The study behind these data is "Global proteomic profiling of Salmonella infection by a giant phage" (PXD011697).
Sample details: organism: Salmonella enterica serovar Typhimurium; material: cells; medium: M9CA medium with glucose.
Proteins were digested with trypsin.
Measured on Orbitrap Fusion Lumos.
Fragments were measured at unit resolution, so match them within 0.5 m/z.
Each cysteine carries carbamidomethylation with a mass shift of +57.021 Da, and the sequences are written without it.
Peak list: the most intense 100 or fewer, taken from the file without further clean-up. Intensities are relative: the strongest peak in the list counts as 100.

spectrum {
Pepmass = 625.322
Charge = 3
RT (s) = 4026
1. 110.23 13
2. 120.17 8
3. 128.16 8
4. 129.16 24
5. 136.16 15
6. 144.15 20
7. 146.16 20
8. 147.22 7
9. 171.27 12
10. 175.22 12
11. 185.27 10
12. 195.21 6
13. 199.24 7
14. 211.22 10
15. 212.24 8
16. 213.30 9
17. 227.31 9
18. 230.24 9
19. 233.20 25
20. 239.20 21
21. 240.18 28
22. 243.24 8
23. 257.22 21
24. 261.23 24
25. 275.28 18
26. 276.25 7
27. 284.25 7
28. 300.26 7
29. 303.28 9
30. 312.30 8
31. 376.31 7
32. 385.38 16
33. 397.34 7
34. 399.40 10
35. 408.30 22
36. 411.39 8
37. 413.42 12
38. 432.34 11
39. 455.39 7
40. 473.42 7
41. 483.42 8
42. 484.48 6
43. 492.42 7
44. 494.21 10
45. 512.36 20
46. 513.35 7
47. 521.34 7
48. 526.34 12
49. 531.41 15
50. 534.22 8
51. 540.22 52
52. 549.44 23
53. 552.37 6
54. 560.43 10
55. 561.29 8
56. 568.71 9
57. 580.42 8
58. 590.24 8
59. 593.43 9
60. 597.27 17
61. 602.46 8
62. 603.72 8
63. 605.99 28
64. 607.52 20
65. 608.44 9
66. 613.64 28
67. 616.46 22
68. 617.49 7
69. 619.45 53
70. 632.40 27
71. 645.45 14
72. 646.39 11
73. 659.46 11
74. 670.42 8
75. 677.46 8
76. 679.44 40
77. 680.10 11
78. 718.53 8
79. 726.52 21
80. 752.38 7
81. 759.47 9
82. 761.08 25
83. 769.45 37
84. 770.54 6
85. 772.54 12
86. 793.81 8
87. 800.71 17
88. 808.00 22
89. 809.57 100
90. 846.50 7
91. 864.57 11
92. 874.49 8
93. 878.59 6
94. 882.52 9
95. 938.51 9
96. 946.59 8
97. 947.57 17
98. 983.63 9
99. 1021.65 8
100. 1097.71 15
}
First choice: QQPYFINTLHTVAGER
Confidence: 0.99
Modified residues: none | Elemental formula: C84H128N24O25 | Theoretical neutral mass: 1872.9482 Da | Observed mass: 1872.944 Da | Residues the ladder does not order: A13-E15
Interpreted peaks:
- y1, 175.22
- y4, 432.34
- y5, 531.41
- y6, 632.40
- y7, 769.45
- y7++, 385.38
- y8, 882.52
- y9, 983.63
- y9++, 492.42
- y10, 1097.71
- y10++, 549.44
- y11++, 605.99
- y12++, 679.44
- y13++, 761.08
- y14++, 809.57
- y14+++, 540.22
- b2, 257.22
- y12-H2O++, 670.42
- b2-H2O, 239.20
- b2-NH3, 240.18
- b6-H2O, 759.47
- b7-NH3, 874.49
- prec-H2O+++, 619.45
- imm H, 110.23
- imm F, 120.17
- imm Y, 136.16
- y7 M+1, 770.54